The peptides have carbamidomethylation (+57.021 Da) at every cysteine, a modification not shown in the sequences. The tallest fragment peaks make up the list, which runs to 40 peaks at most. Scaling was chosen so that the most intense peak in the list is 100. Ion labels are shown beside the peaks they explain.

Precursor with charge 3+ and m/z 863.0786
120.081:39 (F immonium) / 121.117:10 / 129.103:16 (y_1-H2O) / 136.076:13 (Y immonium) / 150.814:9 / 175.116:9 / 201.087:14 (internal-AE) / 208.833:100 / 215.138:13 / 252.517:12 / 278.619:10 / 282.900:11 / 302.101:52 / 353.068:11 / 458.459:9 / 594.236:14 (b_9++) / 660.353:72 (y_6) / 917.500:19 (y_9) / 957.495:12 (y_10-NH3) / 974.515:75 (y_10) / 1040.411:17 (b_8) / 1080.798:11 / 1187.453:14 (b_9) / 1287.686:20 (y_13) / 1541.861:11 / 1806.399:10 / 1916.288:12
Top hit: KM(ox)DDEYQNFLAELGGTVPESSLK
Est. probability: 0.90
Modifications: oxidation on M2 | Elemental formula: C112H175N27O41S | Precursor mass error: -0.8 ppm | Explained intensity: 53% | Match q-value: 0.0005 | Measured neutral mass: 2586.214 Da

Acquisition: The sample material stems from Arabidopsis thaliana. Sample conditions: strain: Columbia-0; genotype: wild type. Cleaved with trypsin. Instrument and fragmentation method: Q Exactive HF, HCD.